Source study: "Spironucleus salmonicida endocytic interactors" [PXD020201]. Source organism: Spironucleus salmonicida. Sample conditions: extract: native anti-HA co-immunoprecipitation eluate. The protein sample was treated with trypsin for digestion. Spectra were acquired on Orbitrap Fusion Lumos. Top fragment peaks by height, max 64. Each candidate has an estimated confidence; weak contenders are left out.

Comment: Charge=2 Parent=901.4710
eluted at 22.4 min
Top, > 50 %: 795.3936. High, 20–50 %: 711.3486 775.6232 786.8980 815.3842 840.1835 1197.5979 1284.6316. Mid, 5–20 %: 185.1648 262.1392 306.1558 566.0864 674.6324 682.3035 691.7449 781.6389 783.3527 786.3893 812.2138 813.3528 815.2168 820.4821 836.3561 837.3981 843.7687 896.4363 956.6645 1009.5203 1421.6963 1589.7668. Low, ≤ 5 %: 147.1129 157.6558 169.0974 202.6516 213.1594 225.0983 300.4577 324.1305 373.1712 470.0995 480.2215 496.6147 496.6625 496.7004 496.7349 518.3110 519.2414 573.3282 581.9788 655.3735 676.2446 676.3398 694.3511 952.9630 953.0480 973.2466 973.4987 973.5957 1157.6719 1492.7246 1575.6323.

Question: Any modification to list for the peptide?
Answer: Negative.

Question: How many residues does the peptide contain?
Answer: Residues: 16.

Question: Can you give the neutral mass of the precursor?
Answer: The calculation (m/z − 1.00728) × 2 returns 1800.927 Da.

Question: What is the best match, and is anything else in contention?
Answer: VIPAHSSTLLTYQEDK - 99%

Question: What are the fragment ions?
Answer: {"y1+": 147.11, "PA internal": 169.10, "a2+": 185.16, "b2+": 213.16, "HS internal": 225.10, "y2+": 262.14, "PAH internal": 306.16, "y3-H2O+": 373.17, "PAHSS internal": 480.22, "b5+": 518.31, "y4+": 519.24, "y5+": 682.30, "y12++": 711.35, "y6+": 783.35, "y14-H2O++": 786.39, "y14-H2O++ M+1": 786.90, "y14++": 795.39, "y7+": 896.44, "y8+": 1009.52, "y10+": 1197.60, "y11+": 1284.63, "y12+": 1421.70, "y13+": 1492.72, "y14+": 1589.77}